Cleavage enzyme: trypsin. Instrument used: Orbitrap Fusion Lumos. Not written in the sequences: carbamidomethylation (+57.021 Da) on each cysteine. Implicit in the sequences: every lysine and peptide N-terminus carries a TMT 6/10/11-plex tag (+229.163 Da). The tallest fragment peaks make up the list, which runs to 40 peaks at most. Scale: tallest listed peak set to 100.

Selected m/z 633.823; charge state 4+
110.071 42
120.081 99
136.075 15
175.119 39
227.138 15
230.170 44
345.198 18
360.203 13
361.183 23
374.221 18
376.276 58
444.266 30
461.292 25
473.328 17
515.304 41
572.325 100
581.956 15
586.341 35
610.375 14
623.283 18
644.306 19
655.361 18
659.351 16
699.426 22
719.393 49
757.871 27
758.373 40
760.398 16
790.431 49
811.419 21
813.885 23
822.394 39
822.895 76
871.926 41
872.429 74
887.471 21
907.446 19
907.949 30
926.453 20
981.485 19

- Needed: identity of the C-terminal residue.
  Arginine, written R.

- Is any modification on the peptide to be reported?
  Negative.

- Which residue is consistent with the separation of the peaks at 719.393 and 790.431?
  Gap: 71.038 | Match: alanine (A) | Residue mass: 71.037

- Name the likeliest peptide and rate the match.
  * DVQFAVEQVLREEHFDADR | high

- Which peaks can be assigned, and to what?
  175.119 (y_1) | 361.183 (y_3) | 623.283 (y_5) | 644.306 (y_10++) | 757.871 (y_12++) | 822.394 (y_13++) | 871.926 (y_14++) | 907.446 (y_15++) | 345.198 (b_1) | 444.266 (b_2) | 572.325 (b_3) | 719.393 (b_4) | 790.431 (b_5) | 813.885 (y_13-NH3++) | 110.071 (H immonium) | 120.081 (F immonium) | 230.170 (cleaved tag) | 758.373 (y_12++ isotope) | 822.895 (y_13++ isotope) | 872.429 (y_14++ isotope) | 907.949 (y_15++ isotope)

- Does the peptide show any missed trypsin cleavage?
  No cut occurred after R11, so the count is 1.

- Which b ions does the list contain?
  b1, b2, b3, b4 and b5.

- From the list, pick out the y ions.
  y1, y3, y5, y10, y12, y13, y14 and y15.